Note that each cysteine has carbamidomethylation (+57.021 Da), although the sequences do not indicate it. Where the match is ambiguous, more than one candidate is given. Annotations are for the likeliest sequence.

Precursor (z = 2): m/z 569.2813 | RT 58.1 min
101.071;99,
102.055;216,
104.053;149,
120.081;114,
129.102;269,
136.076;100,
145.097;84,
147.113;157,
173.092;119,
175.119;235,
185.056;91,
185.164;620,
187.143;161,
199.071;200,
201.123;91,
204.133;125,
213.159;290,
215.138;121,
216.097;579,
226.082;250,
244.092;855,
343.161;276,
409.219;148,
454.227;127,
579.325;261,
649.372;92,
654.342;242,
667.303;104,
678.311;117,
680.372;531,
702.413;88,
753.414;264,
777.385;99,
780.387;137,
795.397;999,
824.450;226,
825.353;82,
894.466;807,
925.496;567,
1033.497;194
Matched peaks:
m/z 102.055: E immonium
m/z 120.081: F immonium
m/z 175.119: y1
m/z 201.123: internal LS
m/z 216.097: a2
m/z 226.082: b2-H2O
m/z 244.092: b2
m/z 343.161: b3
m/z 409.219: y3
m/z 579.325: y5
m/z 680.372: y6
m/z 777.385: y7-H2O
m/z 795.397: y7
m/z 894.466: y8
Interpretation: NEVDTGLSFR
How sure: high
Modified residues: none; Chemical formula: C48H76N14O18; Precursor mass error: +1.6 ppm; Explained intensity: 53%; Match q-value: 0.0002; Protein: Succinate dehydrogenase [ubiquinone] iron-sulfur subunit, mitochondrial (AXG93_2278s1690, A0A176WFR5); Location: 104-113; Species: Marchantia polymorpha; Observed mass: 1136.548 Da; Stretches of unproven order: N1-E2, G6-L7, S8-F9
Probably co-isolated: VLTAVTVSGYK/2 at m/z 569.33, with y1 147.113, b2 213.159, y4 454.227, y6 654.342, y7 753.414, y8 824.450, y9 925.496

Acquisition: Sample from Marchantia polymorpha. Sample conditions: run type: fraction series; material: thallus with rhizoids; pooled conditions: Tak-1, Tak-2, Mpfer-1, Mpmri-1; extract: strong cation exchange fractionation; fraction: SCX fraction 6. Digestion enzyme: trypsin. Data were collected with HCD fragmentation on Q Exactive Plus.